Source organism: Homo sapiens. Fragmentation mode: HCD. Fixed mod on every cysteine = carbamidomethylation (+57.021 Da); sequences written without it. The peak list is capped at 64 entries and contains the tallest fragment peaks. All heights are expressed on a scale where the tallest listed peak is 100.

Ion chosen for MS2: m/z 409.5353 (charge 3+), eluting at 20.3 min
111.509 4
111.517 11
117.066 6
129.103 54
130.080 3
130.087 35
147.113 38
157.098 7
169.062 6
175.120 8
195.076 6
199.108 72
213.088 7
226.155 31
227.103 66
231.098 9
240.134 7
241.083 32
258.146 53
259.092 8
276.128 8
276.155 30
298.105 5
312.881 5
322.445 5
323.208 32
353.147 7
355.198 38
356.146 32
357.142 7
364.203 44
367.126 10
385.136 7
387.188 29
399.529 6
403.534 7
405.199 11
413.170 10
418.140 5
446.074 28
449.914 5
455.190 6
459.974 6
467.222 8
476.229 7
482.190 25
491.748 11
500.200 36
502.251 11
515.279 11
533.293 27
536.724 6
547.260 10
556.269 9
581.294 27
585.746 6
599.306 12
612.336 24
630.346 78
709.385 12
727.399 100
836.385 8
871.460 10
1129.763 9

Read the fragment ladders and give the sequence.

A precursor at m/z 409.5353 with charge 3+ means a neutral mass of 1225.584 Da.

y series from the C-terminal end, starting value H2O + H+ (19.018):
y1 147.113: +128.095 = K
y2 276.155: +129.042 = E
y3 405.199: +129.044 = E
y4 533.293: +128.094 = K
y5 630.346: +97.053 = P
y6 727.399: +97.053 = P
y8 871.460: +144.061 = tentatively G + S, order unknown
Spacing between the final y ion and MH+: 355.13 = unidentified residues

b series read N-terminus first; origin at a proton (1.007):
b2 227.103: +226.096 = tentatively E + P, order unknown
b3 356.146: +129.043 = E
b4 413.170: +57.024 = G
b5 500.200: +87.030 = S

These steps get as far as [226.096 Da]EGSPPKEEK, leaving the gaps open.

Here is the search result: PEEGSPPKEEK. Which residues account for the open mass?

PE accounts for the 226.096 gap (calc. 226.095).
The peptide's calculated mass is 1225.583 Da.

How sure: firm
Fragment annotation: y1+ +K at 147.11; y2+ +E at 276.16; y3+ +E at 405.20; y4+ +K at 533.29; y5+ +P at 630.35; y6+ +P at 727.40; y6++ at 364.20; y8+ +GS at 871.46; b2+ +PE at 227.10; b3+ +E at 356.15; b4+ +G at 413.17; b5+ +S at 500.20; b9++ at 476.23; y1-H2O+ at 129.10; y1-NH3+ at 130.09; y2-H2O+ at 258.15; y3-H2O+ at 387.19; y4-H2O+ at 515.28; y5-H2O+ at 612.34; y6-H2O+ at 709.39; y6-H2O++ at 355.20; y9-H2O++ at 491.75; y10-H2O++ at 556.27; b5-H2O+ at 482.19; b9-H2O++ at 467.22; a2+ at 199.11; prec-H2O+++ at 403.53; int. PK at 226.16; int. EE-CO at 231.10; int. EE-H2O at 241.08; int. EE at 259.09; int. PPK at 323.21; int. PPKEE at 581.29